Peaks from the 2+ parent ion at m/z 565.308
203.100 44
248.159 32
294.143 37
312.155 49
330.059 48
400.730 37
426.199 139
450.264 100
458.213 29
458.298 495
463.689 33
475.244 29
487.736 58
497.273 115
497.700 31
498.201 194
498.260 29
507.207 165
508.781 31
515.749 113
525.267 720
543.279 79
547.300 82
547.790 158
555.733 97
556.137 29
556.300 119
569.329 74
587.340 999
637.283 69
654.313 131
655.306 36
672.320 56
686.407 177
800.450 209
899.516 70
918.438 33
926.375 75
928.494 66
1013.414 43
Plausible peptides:
1. ETVNVEPLTK [99%]
Mods: none | Molecular formula: C49H84N12O18 | Calculated monoisotopic mass: 1128.6027 Da | Bond coverage: 6 of 9 | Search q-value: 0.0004 | Precursor neutral mass: 1128.601 Da | Residues whose order the peaks leave open: E1-T2, P7-L8, T9-K10
Peak assignments:
203.100 44 a2
248.159 32 y2
294.143 37 ?
312.155 49 b3-18
330.059 48 ?
400.730 37 y7^2
426.199 139 b4-18
450.264 100 y8^2
458.213 29 ?
458.298 495 y4
463.689 33 ?
475.244 29 ?
487.736 58 ?
497.273 115 ?
497.700 31 ?
498.201 194 ?
498.260 29 ?
507.207 165 ?
508.781 31 ?
515.749 113 ?
525.267 720 b5-18
543.279 79 b5
547.300 82 ?
547.790 158 ?
555.733 97 ?
556.137 29 ?
556.300 119 p-18^2
569.329 74 y5-18
587.340 999 y5
637.283 69 ?
654.313 131 b6-18
655.306 36 ?
672.320 56 b6
686.407 177 y6
800.450 209 y7
899.516 70 y8
918.438 33 ?
926.375 75 ?
928.494 66 ?
1013.414 43 ?

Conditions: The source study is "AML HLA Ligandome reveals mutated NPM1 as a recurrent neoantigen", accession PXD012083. The biological source of the sample is Homo sapiens. Conditions of this sample: material: peripheral blood mononuclear cells; clinical group: acute myeloid leukemia; extract: HLA-bound peptides (immunoprecipitation). Protease treatment was omitted before the peptides were measured. The data were collected using CID fragmentation.